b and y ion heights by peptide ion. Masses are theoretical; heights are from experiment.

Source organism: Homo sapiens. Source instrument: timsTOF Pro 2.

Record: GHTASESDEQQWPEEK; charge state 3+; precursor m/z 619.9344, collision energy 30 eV
276.155	13	y(2)
344.669	29	y(5)++
457.678	60	b(9)++
502.251	100	y(4)
583.247	33	b(6)
670.279	35	b(7)
688.330	97	y(5)
785.306	64	b(8)
816.389	72	y(6)
914.349	28	b(9)

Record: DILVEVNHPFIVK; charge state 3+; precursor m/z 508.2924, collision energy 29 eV
229.118	65	b(2)
246.181	47	y(2)
370.726	100	y(6)++
506.334	16	y(4)
541.803	21	y(9)++
591.338	44	y(10)++
603.386	42	y(5)
740.445	85	y(6)
854.488	39	y(7)
953.557	45	y(8)
1082.599	89	y(9)

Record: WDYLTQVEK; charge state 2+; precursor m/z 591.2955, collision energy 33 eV
276.155	17	y(2)
302.114	53	b(2)
375.224	25	y(3)
465.177	21	b(3)
503.282	35	y(4)
578.261	8	b(4)
604.330	100	y(5)
679.309	9	b(5)
717.414	67	y(6)
807.367	2	b(6)
880.477	53	y(7)
995.504	40	y(8)
1035.478	2	b(8)

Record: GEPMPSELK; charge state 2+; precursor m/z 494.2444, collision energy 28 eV
260.197	6	y(2)
284.124	12	b(3)
389.239	12	y(3)
476.271	16	y(4)
573.324	100	y(5)
704.365	24	y(6)
801.417	44	y(7)

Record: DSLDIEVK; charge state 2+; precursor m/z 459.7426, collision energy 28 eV
246.181	15	y(2)
316.150	5	b(3)
375.224	7	y(3)
431.177	12	b(4)
488.308	17	y(4)
603.335	100	y(5)
716.419	22	y(6)

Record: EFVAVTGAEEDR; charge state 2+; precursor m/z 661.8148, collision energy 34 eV
277.118	42	b(2)
290.146	10	y(2)
376.187	33	b(3)
419.188	1	y(3)
447.224	36	b(4)
546.292	7	b(5)
548.231	11	y(4)
619.268	9	y(5)
647.340	5	b(6)
676.290	67	y(6)
775.398	4	b(8)
777.337	100	y(7)
876.406	42	y(8)
947.443	32	y(9)
1046.511	13	y(10)